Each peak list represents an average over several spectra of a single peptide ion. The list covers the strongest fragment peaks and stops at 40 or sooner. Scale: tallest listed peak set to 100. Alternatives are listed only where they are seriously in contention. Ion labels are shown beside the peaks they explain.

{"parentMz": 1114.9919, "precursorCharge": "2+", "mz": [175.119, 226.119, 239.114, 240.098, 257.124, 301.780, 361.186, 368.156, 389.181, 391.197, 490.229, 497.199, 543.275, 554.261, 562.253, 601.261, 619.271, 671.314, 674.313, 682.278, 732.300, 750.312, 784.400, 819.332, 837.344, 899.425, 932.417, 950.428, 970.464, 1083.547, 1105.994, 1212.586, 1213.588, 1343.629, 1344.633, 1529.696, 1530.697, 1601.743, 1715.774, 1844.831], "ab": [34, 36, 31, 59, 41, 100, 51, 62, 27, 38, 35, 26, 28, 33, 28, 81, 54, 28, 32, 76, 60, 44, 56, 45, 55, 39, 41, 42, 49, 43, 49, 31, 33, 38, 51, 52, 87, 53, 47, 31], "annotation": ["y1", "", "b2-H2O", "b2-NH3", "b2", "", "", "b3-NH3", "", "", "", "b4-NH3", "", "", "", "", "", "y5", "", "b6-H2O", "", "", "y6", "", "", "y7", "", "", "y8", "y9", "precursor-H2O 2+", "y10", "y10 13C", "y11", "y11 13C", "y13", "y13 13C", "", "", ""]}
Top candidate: QQQEN[Deamidated]AGEMELADLEGFYR
P(correct): 0.99
Molecular formula: C94H141N25O36S; Theoretical neutral mass: 2227.9692 Da; Backbone bonds with an ion: 10 of 18; Source protein: Arginine--tRNA ligase (argS, P11875); Location: 176-194; Species: Escherichia coli

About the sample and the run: The origin of the sample is Escherichia coli. Precursors were fragmented using HCD.